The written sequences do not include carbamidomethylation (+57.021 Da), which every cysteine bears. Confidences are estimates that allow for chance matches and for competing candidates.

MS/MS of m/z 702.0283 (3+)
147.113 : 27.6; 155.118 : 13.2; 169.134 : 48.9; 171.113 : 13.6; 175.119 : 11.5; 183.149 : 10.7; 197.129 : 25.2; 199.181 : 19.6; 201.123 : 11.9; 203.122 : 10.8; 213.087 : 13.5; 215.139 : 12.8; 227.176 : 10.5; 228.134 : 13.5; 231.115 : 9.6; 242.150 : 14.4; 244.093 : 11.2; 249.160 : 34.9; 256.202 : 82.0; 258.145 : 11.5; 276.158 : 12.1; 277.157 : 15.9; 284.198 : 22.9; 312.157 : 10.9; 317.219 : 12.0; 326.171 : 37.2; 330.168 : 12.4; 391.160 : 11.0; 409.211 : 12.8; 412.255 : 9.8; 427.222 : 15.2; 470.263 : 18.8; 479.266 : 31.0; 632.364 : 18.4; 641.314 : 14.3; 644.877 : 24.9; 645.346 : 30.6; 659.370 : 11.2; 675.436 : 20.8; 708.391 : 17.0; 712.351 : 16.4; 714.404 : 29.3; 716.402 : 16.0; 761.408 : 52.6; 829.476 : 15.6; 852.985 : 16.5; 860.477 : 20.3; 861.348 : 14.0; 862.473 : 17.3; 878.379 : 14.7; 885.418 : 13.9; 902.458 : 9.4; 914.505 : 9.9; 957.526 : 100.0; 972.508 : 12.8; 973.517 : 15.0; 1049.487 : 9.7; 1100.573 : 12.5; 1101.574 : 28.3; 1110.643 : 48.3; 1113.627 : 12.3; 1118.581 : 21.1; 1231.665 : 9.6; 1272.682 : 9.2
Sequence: VMAENEFGIGVPVETVDAVK
Chance of being right: 0.90
Chemical formula: C93H150N22O31S
Monoisotopic mass: 2103.0558 Da
Precursor error: +3.4 ppm
Intensity explained: 35%
Cleavages seen: 9 of 19
Neutral mass: 2103.063 Da
Stretches of unproven order: V1-M2, A3-G8, G10-V11, T15-D17, A18-V19
Assignments:
147.113 : 27.6 y1+; 155.118 : 13.2 ?; 169.134 : 48.9 ?; 171.113 : 13.6 ?; 175.119 : 11.5 ?; 183.149 : 10.7 ?; 197.129 : 25.2 ?; 199.181 : 19.6 ?; 201.123 : 11.9 ?; 203.122 : 10.8 a2+; 213.087 : 13.5 ?; 215.139 : 12.8 ?; 227.176 : 10.5 ?; 228.134 : 13.5 internal GIG; 231.115 : 9.6 b2+; 242.150 : 14.4 ?; 244.093 : 11.2 ?; 249.160 : 34.9 ?; 256.202 : 82.0 ?; 258.145 : 11.5 ?; 276.158 : 12.1 ?; 277.157 : 15.9 ?; 284.198 : 22.9 ?; 312.157 : 10.9 internal VET-H2O; 317.219 : 12.0 y3+; 326.171 : 37.2 internal PVE; 330.168 : 12.4 internal VET; 391.160 : 11.0 internal NEF; 409.211 : 12.8 ?; 412.255 : 9.8 ?; 427.222 : 15.2 internal PVET; 470.263 : 18.8 y9-H2O++; 479.266 : 31.0 y9++; 632.364 : 18.4 y6+; 641.314 : 14.3 internal PVETVD; 644.877 : 24.9 ?; 645.346 : 30.6 ?; 659.370 : 11.2 ?; 675.436 : 20.8 ?; 708.391 : 17.0 ?; 712.351 : 16.4 ?; 714.404 : 29.3 ?; 716.402 : 16.0 ?; 761.408 : 52.6 y7+; 829.476 : 15.6 ?; 852.985 : 16.5 ?; 860.477 : 20.3 y8+; 861.348 : 14.0 b8-NH3+; 862.473 : 17.3 ?; 878.379 : 14.7 b8+; 885.418 : 13.9 ?; 902.458 : 9.4 ?; 914.505 : 9.9 ?; 957.526 : 100.0 y9+; 972.508 : 12.8 ?; 973.517 : 15.0 ?; 1049.487 : 9.7 ?; 1100.573 : 12.5 ?; 1101.574 : 28.3 ?; 1110.643 : 48.3 ?; 1113.627 : 12.3 y11+; 1118.581 : 21.1 ?; 1231.665 : 9.6 ?; 1272.682 : 9.2 ?

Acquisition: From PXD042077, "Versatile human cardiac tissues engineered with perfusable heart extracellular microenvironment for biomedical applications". The sample was taken from Sus scrofa domesticus. The sample: material: decellularized heart extracellular matrix hydrogel. The proteins had been digested by trypsin. How were the spectra acquired? On Q Exactive HF, using HCD.